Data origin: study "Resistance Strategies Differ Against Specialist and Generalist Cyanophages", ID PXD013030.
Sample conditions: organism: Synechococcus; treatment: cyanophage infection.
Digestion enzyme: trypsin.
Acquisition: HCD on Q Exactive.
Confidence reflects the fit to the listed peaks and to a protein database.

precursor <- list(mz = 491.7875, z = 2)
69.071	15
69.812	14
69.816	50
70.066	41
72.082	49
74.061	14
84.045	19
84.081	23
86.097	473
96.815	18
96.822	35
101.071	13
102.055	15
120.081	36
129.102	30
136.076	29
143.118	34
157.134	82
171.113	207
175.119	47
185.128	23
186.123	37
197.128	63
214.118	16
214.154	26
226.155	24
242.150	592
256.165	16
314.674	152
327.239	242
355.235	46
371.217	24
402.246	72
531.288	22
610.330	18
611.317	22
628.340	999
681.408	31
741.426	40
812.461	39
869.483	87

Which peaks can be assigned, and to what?
175.119 is y1+ +R, 402.246 is y4+ +GGL, 531.288 is y5+ +E, 628.340 is y6+ +P, 314.674 is y6++, 741.426 is y7+ +I, 371.217 is y7++, 812.461 is y8+ +A, 869.483 is y9+ +G, 171.113 is b2+ +IG, 242.150 is b3+ +A, 355.235 is b4+ +I, 610.330 is y6-H2O+, 611.317 is y6-NH3+, 143.118 is a2+, 214.154 is a3+, 327.239 is a4+, 157.134 is internal AI-CO, 185.128 is internal AI, 70.066 is imm. P, 84.045 is imm. E-H2O, 86.097 is imm. L/I, 102.055 is imm. E

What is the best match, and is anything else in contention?
IGAIPEGGLR, near certain

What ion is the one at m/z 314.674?
The ion y6++ accounts for m/z 314.674: the last 6 residues (PEGGLR), charge 2+.

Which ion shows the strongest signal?
The ion y6+ accounts for m/z 628.340: the last 6 residues (PEGGLR), charge 1+.

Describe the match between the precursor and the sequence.
Theoretical m/z 491.7876; mass error -0.3 ppm.